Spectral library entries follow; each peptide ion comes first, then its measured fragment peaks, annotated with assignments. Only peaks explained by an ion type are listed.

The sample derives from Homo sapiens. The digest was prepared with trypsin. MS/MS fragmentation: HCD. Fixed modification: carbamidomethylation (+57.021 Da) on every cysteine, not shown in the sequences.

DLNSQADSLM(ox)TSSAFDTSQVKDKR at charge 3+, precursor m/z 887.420
201.123 999 a2
202.082 198 int. NS
216.097 117 int. SQ
228.134 115 int. LN
229.118 411 b2
303.214 941 y2
330.140 59 int. NSQ
343.161 184 b3
412.183 111 b4-H2O
418.241 136 y3
430.191 181 b4
546.335 191 y4
645.404 103 y5
785.401 145 y14²⁺
858.912 165 y15²⁺
958.971 160 y17²⁺
961.543 379 y8
984.486 157 y18-CH4SO²⁺
1016.491 184 y18²⁺
1052.006 178 y19²⁺
1076.566 235 y9
1223.641 222 y10
1294.667 60 y11
1381.698 117 y12
1382.708 128 y12+i
1468.733 136 y13
1569.798 206 y14
Match confidence: very strong

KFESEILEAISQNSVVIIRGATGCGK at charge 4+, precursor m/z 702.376
216.098 119 int. SQ
243.134 69 int. EI
421.189 92 y4
488.753 67 b8²⁺
489.257 70 b8²⁺+i
516.784 77 y10²⁺
566.317 189 y11²⁺
615.857 89 y12²⁺
616.356 102 y12²⁺+i
621.282 132 b5
624.335 63 b11²⁺
650.297 68 y7
659.372 272 y13²⁺
707.887 88 y14-NH3²⁺
716.389 549 y14²⁺
734.372 542 b6
771.908 176 y15-NH3²⁺
780.421 314 y15²⁺
806.401 107 y8
814.929 64 y16-H2O²⁺
815.426 213 y16-NH3²⁺
823.935 999 y16²⁺
847.456 347 b7
880.475 194 y17²⁺
880.979 260 y17²⁺+i
907.487 74 y18-NH3²⁺
915.993 144 y18²⁺
919.478 130 y9
976.499 479 b8
980.523 94 y19²⁺
1029.522 80 b9-H2O
1032.561 199 y10
1047.536 766 b9
1131.634 280 y11
1160.622 158 b10
1230.685 69 y12
1431.772 66 y14
Match confidence: very strong